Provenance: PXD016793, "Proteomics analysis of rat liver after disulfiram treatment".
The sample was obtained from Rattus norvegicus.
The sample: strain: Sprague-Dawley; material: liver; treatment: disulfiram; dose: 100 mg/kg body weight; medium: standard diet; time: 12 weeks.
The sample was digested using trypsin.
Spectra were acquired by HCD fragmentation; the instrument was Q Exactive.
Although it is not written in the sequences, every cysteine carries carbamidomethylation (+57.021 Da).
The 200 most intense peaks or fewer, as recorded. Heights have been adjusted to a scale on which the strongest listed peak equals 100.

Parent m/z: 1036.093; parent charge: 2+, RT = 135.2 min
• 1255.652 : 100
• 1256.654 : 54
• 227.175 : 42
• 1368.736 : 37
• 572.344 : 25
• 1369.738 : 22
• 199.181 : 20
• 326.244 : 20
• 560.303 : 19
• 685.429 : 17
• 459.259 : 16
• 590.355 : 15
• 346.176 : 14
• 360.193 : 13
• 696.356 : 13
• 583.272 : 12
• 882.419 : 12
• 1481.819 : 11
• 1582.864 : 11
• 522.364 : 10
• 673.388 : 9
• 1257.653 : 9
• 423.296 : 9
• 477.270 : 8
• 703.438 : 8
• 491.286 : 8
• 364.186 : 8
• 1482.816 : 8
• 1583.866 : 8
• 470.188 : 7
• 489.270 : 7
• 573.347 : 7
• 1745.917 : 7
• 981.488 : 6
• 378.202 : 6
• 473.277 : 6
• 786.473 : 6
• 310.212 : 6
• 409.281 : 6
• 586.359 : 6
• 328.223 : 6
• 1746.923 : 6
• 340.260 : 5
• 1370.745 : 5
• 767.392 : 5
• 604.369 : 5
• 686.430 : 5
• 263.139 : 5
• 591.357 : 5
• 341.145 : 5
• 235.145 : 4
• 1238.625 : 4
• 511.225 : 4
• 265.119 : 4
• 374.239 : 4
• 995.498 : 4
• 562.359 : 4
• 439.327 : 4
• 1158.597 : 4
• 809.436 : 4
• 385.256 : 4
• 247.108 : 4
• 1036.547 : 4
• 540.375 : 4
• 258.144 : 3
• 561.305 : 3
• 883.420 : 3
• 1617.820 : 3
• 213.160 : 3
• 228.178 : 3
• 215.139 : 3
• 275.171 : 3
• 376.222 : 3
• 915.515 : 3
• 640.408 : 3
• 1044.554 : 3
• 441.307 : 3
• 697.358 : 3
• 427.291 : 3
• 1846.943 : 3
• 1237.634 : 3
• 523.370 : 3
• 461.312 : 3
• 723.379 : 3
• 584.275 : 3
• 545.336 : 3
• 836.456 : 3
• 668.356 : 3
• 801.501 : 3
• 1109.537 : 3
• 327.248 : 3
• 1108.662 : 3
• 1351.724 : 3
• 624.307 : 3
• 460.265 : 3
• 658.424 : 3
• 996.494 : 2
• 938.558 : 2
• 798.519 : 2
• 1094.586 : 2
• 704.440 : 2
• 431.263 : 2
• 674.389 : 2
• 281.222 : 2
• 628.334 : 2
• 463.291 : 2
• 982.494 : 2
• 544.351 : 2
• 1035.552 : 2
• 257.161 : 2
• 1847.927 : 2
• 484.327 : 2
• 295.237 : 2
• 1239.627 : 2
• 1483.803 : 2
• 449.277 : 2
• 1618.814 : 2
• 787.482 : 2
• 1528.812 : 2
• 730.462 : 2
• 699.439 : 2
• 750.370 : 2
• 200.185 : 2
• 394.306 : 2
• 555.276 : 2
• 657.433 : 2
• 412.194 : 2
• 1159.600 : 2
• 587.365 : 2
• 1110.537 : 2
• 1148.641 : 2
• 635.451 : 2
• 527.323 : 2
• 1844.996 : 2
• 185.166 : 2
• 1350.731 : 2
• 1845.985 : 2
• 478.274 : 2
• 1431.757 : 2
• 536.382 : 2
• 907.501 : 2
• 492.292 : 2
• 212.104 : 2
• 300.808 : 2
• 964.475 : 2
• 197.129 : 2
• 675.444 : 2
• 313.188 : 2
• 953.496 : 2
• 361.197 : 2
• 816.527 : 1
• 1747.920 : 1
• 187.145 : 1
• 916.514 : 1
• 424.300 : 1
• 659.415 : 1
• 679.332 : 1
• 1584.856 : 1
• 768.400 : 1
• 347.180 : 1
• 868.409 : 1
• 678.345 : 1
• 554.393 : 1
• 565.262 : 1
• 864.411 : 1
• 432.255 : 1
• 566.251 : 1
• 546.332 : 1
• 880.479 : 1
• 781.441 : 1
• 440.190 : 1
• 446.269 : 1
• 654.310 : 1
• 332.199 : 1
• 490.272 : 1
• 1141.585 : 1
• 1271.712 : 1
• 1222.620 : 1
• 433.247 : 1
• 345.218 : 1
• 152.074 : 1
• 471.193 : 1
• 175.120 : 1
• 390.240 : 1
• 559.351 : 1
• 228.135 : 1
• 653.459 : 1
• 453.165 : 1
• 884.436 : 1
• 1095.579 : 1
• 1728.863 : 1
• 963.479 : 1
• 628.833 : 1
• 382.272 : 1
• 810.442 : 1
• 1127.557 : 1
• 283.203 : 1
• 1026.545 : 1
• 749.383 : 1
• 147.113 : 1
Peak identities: {"1255.652": "y_11", "1256.654": "y_11 13C", "227.175": "b_2", "1368.736": "y_12", "572.344": "b_5-H2O", "1369.738": "y_12 13C", "199.181": "a_2", "326.244": "b_3", "560.303": "y_5", "685.429": "b_6-H2O", "590.355": "b_5", "346.176": "int. VYT-H2O", "360.193": "int. YTI-H2O", "696.356": "int. PNEELI", "583.272": "int. PNEEL", "1481.819": "y_13", "1582.864": "y_14", "673.388": "y_6", "1257.653": "y_11 13C2", "477.270": "int. IVYT", "703.438": "b_6", "491.286": "int. YTIL", "364.186": "int. VYT", "1482.816": "y_13 13C", "1583.866": "y_14 13C", "470.188": "int. PNEE", "489.270": "y_4", "573.347": "b_5-H2O 13C", "1745.917": "y_15", "378.202": "int. YTI", "786.473": "y_7", "310.212": "int. TIL-H2O", "328.223": "int. TIL", "1746.923": "y_15 13C", "1370.745": "y_12 13C2", "686.430": "b_6-H2O 13C", "263.139": "int. VY", "591.357": "b_5 13C", "341.145": "int. PNE", "235.145": "int. VY-CO", "1238.625": "y_11-NH3", "265.119": "int. YT", "374.239": "y_3", "562.359": "a_5", "1158.597": "y_10", "247.108": "int. YT-H2O", "258.144": "y_2-NH3", "561.305": "y_5 13C", "213.160": "int. IV", "228.178": "b_2 13C", "215.139": "int. TI", "275.171": "y_2", "376.222": "int. IVY", "915.515": "y_8", "1044.554": "y_9", "697.358": "int. PNEELI 13C", "1237.634": "y_11-H2O", "584.275": "int. PNEEL 13C", "327.248": "b_3 13C", "1351.724": "y_12-H2O 13C", "798.519": "b_7-H2O", "704.440": "b_6 13C", "674.389": "y_6 13C", "628.334": "y_11++", "257.161": "y_2-H2O", "1239.627": "y_11-NH3 13C", "787.482": "y_7 13C", "200.185": "a_2 13C", "1159.600": "y_10 13C", "1844.996": "y_16", "185.166": "int. IV-CO", "1350.731": "y_12-H2O", "1845.985": "y_16 13C", "478.274": "int. IVYT 13C", "492.292": "int. YTIL 13C", "212.104": "int. PN", "197.129": "int. TI-H2O", "675.444": "a_6", "361.197": "int. YTI-H2O 13C", "816.527": "b_7", "1747.920": "y_15 13C2", "187.145": "int. TI-CO", "916.514": "y_8 13C", "1584.856": "y_14 13C2", "347.180": "int. VYT-H2O 13C", "490.272": "y_4 13C", "471.193": "int. PNEE 13C", "228.135": "int. VQ", "628.833": "y_11++ 13C", "1026.545": "y_9-H2O", "147.113": "y_1"}
Potential peptides: {"LIVYTILPNEELIADVQK": "almost certain"}
PTMs: none
Formula: C96H159N21O29
Theoretical neutral mass: 2070.1613 Da
Intensity explained: 72%
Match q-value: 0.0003
Observed mass: 2070.171 Da